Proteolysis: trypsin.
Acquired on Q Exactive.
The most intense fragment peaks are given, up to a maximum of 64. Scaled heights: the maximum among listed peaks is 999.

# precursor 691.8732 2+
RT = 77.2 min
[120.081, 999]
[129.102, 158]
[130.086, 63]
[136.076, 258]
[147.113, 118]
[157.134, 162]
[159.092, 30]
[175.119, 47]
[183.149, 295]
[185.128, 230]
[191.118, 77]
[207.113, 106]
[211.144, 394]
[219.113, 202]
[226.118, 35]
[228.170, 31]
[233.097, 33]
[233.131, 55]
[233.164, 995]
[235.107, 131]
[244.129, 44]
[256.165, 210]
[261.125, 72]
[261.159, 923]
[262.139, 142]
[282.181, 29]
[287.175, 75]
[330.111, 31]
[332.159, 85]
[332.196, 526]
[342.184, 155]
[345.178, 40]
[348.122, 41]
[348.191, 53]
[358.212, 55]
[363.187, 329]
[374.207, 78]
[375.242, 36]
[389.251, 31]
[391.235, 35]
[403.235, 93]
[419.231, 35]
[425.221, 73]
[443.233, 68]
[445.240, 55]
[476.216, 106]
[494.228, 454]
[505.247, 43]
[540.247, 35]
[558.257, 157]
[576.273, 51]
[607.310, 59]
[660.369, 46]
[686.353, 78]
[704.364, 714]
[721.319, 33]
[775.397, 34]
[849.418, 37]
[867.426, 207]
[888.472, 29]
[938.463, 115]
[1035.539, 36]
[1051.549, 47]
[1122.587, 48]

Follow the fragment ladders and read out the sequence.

Precursor record: m/z 691.8732 | charge 2+ | neutral mass 1381.732 Da.

y series from the C-terminal end, starting value H2O + H+ (19.018):
y1 147.113: +128.095 = K
y2 262.139: +115.026 = D
y3 363.187: +101.048 = T
y4 494.228: +131.041 = M
y5 607.310: +113.082 = L/I
y6 704.364: +97.054 = P
y7 867.426: +163.062 = Y
y8 938.463: +71.037 = A
y9 1051.549: +113.086 = L/I
y10 1122.587: +71.038 = A
End of the y ladder to MH+: 260.15 = a gap that fits F + L/I (order open)

b series from the N-terminal end, starting value H+ (1.007):
b2 261.159: +260.152 = a gap that fits F + L/I (order open)
b3 332.196: +71.037 = A

The steps fix <260.152>ALAYPLMTDK, where a mass stands for residues that they leave open. I and L are not distinguished.

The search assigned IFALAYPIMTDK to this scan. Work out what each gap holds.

260.152 = IF (calculated 260.152)
Total: 1381.732 Da calculated, 1381.732 Da from the precursor.

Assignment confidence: high
Fragment annotation: y1 = 147.113 | y2 = 262.139 | y3 = 363.187 | y4 = 494.228 | y5 = 607.310 | y6 = 704.364 | y7 = 867.426 | y8 = 938.463 | y9 = 1051.549 | y10 = 1122.587 | b2 = 261.159 | b3 = 332.196 | y1-H2O = 129.102 | y1-NH3 = 130.086 | y2-H2O = 244.129 | y3-H2O = 345.178 | y4-H2O = 476.216 | y6-H2O = 686.353 | y7-H2O = 849.418 | a2 = 233.164 | int(AL-CO) = 157.134 | int(PI-CO) = 183.149 | int(AL) = 185.128 | int(FA-CO) = 191.118 | int(AY-CO) = 207.113 | int(PI) = 211.144 | int(FA) = 219.113 | int(MT) = 233.097 | int(AY) = 235.107 | int(ALA) = 256.165 | int(YP) = 261.125 | int(MTD-H2O) = 330.111 | int(AYP) = 332.159 | int(PIM) = 342.184 | int(MTD) = 348.122 | int(LAY) = 348.191 | int(YPI) = 374.207 | int(FALA) = 403.235 | int(ALAY) = 419.231 | int(PIMT) = 443.233 | int(YPIM) = 505.247 | int(PIMTD) = 558.257 | Imm-F = 120.081 | Imm-Y = 136.076